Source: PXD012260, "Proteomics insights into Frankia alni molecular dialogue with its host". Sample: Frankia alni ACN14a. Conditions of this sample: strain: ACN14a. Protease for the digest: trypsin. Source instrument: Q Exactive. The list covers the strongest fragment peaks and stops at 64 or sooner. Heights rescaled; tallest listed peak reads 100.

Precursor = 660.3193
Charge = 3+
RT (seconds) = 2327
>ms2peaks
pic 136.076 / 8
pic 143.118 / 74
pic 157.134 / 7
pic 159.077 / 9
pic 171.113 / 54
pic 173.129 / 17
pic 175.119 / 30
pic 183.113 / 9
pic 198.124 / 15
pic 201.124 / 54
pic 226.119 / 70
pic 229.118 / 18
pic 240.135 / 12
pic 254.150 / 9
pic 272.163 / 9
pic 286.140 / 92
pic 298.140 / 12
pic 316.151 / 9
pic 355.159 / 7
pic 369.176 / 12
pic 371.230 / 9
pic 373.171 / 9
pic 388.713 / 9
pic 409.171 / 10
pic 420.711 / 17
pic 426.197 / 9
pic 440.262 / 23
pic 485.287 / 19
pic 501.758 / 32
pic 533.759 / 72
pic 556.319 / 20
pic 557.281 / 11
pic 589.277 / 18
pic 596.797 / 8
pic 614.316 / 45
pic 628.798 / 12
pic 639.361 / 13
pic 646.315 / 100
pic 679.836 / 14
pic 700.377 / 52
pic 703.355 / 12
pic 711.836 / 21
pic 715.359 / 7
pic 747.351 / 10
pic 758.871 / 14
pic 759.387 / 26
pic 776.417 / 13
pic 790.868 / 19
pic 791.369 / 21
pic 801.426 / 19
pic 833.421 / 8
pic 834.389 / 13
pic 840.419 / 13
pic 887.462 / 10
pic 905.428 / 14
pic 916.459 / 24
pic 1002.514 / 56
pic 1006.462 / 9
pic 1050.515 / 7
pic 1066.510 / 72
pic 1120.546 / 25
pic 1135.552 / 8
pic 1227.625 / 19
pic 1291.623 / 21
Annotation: 175.119: y1, 485.287: y5, 556.319: y6, 703.355: y7, 840.419: y8, 420.711: y8^2, 1066.510: y10, 533.759: y10^2, 1291.623: y12, 646.315: y12^2, 711.836: y13^2, 747.351: y14^2, 790.868: y15^2, 171.113: b2, 286.140: b3, 639.361: y7-CH4SO, 776.417: y8-CH4SO, 388.713: y8-CH4SO^2, 1002.514: y10-CH4SO, 501.758: y10-CH4SO^2, 589.277: y11-NH3^2, 1227.625: y12-CH4SO, 614.316: y12-CH4SO^2, 679.836: y13-CH4SO^2, 715.359: y14-CH4SO^2, 758.871: y15-CH4SO^2, 143.118: a2, 159.077: internal-SA, 173.129: internal-LS-CO, 183.113: internal-LS-H2O, 198.124: internal-PQ-CO, 201.124: internal-LS, 226.119: internal-PQ, 229.118: internal-LD, 240.135: internal-APA, 298.140: internal-DLS-H2O, 316.151: internal-DLS, 355.159: internal-QPE, 791.369: y15^2 13C
Leading candidate: GLDLSAMPQPEHM[Oxidation]APAAAR (99%)
Modified residues: oxidation on M13; Elemental formula: C83H135N25O27S2; Protein: Oxidoreductase (FRAAL5341, Q0REX8); Protein's organism: Frankia alni; Observed mass: 1977.936 Da; Order not fixed by the main ion series: G1-L2, P8-Q9, P10-E11, P15-A18